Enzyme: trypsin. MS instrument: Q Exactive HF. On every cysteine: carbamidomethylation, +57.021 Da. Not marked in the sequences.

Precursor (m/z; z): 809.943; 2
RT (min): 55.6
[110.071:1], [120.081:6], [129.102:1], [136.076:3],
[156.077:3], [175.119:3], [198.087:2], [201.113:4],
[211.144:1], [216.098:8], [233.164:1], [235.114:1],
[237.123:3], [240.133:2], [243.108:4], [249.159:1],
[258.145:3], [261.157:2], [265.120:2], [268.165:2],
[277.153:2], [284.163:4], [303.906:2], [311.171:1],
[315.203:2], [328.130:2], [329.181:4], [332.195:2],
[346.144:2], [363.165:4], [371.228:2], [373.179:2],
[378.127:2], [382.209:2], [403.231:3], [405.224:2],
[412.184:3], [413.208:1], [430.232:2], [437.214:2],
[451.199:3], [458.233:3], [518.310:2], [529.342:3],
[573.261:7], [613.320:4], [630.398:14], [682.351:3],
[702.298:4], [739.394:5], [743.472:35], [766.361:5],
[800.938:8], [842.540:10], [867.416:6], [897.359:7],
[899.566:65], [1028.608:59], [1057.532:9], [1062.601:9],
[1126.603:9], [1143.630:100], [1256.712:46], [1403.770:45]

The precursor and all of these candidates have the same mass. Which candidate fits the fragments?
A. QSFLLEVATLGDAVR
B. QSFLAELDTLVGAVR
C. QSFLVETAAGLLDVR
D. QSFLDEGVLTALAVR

The answer is D.

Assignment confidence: 99%
Explained peaks:
imm. F 120.081
y1 175.119
b2-18 198.087
b2 216.098
internal FL-28 233.164
internal FL 261.157
b3-17 346.144
b3 363.165
internal GVLT 371.228
b4-18 458.233
y5 529.342
b5-18 573.261
y6 630.398
b6-18 702.298
y7 743.472
parent-18(2+) 800.938
y8 842.540
y9 899.566
y10 1028.608
y11-17 1126.603
y11 1143.630
y12 1256.712
y13 1403.770